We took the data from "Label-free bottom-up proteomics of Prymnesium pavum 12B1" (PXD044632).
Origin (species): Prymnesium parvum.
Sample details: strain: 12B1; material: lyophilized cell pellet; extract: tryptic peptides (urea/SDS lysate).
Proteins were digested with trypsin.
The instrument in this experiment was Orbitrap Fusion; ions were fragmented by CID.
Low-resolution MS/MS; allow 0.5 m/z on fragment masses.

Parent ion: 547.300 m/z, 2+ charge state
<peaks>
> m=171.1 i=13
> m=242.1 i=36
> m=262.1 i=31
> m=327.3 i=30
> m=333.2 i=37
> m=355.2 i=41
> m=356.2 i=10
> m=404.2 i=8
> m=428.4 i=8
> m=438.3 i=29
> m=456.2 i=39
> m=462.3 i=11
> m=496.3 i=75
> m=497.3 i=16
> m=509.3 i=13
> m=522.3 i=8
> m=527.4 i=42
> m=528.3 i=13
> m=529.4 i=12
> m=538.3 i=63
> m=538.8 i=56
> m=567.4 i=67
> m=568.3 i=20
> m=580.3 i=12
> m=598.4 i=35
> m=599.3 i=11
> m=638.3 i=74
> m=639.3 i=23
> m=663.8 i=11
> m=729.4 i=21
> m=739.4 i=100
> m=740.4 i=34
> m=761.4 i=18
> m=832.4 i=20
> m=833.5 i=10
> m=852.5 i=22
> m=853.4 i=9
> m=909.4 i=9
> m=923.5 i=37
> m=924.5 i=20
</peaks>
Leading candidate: VAALTAAYASR (0.99)
PTMs: none
Theoretical neutral mass: 1092.5928 Da
Intensity explained: 89%
Bonds covered: 8 of 10
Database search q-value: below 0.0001
Protein's organism: Prymnesium parvum
Residues the ladder does not order: V1-A2, S10-R11
Matched peaks:
* 739.4 = y7
* 496.3 = y4
* 638.3 = y6
* 567.4 = y5
* 538.3 = precursor-H2O^2
* 527.4 = b6
* 355.2 = b4
* 456.2 = b5
* 333.2 = y3
* 923.5 = y9
* 242.1 = b3
* 598.4 = b7
* 740.4 = y7 M+1
* 262.1 = y2
* 327.3 = a4
* 438.3 = b5-H2O
* 639.3 = y6 M+1
* 852.5 = y8
* 924.5 = y9 M+1
* 568.3 = y5 M+1
* 832.4 = b9
* 761.4 = b8
* 497.3 = y4 M+1
* 171.1 = b2
* 509.3 = b6-H2O
* 528.3 = b6 M+1
* 580.3 = b7-H2O
* 599.3 = b7 M+1
* 462.3 = y9^2
* 356.2 = b4 M+1
* 833.5 = b9 M+1
* 853.4 = y8 M+1
* 428.4 = a5